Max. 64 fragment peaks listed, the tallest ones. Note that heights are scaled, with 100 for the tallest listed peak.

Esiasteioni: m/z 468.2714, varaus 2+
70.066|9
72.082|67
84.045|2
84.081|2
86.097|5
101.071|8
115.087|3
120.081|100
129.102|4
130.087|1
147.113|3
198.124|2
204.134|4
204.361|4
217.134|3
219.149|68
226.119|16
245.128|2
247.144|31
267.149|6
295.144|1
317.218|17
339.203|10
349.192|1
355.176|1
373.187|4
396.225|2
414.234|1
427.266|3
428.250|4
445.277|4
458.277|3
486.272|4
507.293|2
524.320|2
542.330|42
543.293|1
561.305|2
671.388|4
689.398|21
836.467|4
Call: VFFPQLGK [0.99]
Modifications: none | Elemental formula: C47H70N10O10 | Calculated monoisotopic mass: 934.5276 Da | Share of listed intensity explained: 95% | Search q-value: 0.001
Fragment ions:
70.07 → Imm-P
72.08 → Imm-V
84.05 → Imm-Q-17
84.08 → Imm-K-17
86.10 → Imm-L/I
101.07 → Imm-Q
120.08 → Imm-F
129.10 → y(1)-18
130.09 → y(1)-17
147.11 → y(1)
198.12 → int. PQ-28
204.13 → y(2)
217.13 → int. FP-28
219.15 → a(2)
226.12 → int. PQ
245.13 → int. FP
247.14 → b(2)
267.15 → int. FF-28
295.14 → int. FF
317.22 → y(3)
339.20 → int. PQL
373.19 → int. FPQ
396.23 → int. PQLG
427.27 → y(4)-18
428.25 → y(4)-17
445.28 → y(4)
486.27 → int. FPQL
542.33 → y(5)
689.40 → y(6)
836.47 → y(7)

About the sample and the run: Proteins were subjected to digestion with trypsin. These spectra were measured on Q Exactive.